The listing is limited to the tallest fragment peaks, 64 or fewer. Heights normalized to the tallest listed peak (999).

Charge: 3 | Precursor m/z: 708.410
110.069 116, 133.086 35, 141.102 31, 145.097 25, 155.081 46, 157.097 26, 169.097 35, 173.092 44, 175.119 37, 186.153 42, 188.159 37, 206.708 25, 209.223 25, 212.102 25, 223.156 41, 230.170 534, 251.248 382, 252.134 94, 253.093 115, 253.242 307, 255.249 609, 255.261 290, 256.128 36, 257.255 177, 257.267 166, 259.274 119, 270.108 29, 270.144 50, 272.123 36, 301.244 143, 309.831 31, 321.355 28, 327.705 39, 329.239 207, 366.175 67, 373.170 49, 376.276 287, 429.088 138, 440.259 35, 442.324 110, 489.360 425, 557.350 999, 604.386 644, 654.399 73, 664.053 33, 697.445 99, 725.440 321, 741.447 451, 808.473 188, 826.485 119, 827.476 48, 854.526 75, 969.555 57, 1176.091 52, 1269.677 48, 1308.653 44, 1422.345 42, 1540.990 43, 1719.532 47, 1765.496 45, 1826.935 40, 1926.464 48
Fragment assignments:
376.276,y1
489.360,y2
604.386,y3
741.447,y4
854.526,y5
969.555,y6
329.239,b1
442.324,b2
557.350,b3
654.399,b4
725.440,b5
826.485,b6
1269.677,b11
808.473,b6-18
301.244,a1
697.445,a5
141.102,internal-PA-28
145.097,internal-AT-28
155.081,internal-AT-18
157.097,internal-GV
169.097,internal-PA
173.092,internal-AT
252.134,internal-PAT-18
253.093,internal-HD
270.144,internal-PAT
272.123,internal-GVD
366.175,internal-DLH
373.170,internal-TGVD
110.069,imm H
230.170,whole tag
Sequences that fit:
  (+229.16)-VIDPATATGVDLHDIK(+229.16), 99%
PTMs: a TMT 6/10/11-plex tag on the N-terminus and a TMT 6/10/11-plex tag on K16
Theoretical neutral mass: 2122.2040 Da
Matched intensity: 64%
Backbone bonds with an ion: 12 of 15
Protein: T-complex protein 1 subunit delta (A0A3Q2D650)
Location: 187-202
Observed mass: 2122.208 Da

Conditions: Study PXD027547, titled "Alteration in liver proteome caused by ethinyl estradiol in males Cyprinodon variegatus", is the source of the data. Species of origin: Cyprinodon variegatus. Experimental condition: run type: fraction series; material: liver; sex: male; TMT mix: 5 ethinyl estradiol 100 ng/L pools and 5 solvent control (DMSO) pools; time: 7 days exposure. Digestion: trypsin. Tandem mass spectra were obtained on LTQ Orbitrap Elite.